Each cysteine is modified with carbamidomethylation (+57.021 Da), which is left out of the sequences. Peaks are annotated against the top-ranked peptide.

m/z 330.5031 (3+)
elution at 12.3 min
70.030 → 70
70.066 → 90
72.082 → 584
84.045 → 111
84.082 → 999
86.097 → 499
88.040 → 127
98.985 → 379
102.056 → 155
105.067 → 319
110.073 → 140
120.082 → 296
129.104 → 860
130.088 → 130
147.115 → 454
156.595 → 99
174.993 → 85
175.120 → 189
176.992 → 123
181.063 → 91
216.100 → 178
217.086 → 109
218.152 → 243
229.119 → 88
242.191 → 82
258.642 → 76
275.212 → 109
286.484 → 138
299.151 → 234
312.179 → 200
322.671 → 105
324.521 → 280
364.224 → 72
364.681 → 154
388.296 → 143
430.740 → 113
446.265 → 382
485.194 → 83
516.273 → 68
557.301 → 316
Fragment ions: -
Candidate sequences: unidentified

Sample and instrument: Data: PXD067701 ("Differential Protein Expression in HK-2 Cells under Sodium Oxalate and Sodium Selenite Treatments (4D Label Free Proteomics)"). Origin (species): Homo sapiens. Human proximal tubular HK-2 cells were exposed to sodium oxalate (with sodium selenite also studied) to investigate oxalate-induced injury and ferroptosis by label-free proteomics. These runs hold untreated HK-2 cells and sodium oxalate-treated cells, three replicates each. enzyme=trypsin. Acquisition details: instrument Q Exactive, fragmentation HCD.